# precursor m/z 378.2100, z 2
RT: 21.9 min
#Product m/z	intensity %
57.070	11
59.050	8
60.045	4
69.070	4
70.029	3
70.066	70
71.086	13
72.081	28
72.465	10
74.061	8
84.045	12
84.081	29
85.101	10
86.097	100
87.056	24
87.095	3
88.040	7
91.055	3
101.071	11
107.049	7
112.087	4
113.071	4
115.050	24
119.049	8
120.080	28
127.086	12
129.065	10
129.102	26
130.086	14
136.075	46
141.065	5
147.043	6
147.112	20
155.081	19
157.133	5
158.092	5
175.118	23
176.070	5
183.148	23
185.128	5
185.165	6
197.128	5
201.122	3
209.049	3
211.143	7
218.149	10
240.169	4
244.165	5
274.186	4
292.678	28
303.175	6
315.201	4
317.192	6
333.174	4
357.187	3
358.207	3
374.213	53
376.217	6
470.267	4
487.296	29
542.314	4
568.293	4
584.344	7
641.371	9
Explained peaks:
487.296 y4
584.344 y5 +P
292.678 y5(2+)
641.371 y6 +G
129.065 y1-H2O
470.267 y4-NH3
87.056 a1
70.066 P immonium
84.045 Q-NH3 immonium
86.097 L/I immonium
101.071 Q immonium
112.087 R-NH3 immonium
Match: NGPRALQ
Reliability: likely
Neutral mass: 754.405 Da

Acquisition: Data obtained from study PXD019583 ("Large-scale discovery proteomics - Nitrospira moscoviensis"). Species: Nitrospira moscoviensis. Experimental condition: run type: fraction series; strain: M-1; genome: NZ_CP011801.1; material: cells; medium: NOB mineral salts medium with nitrite; setting: membrane bioreactor, steady state; extract: soluble protein fraction, high pH reversed-phase fractionated; fraction: high pH fraction 2. Proteolytic enzyme: trypsin. Spectra from Q Exactive.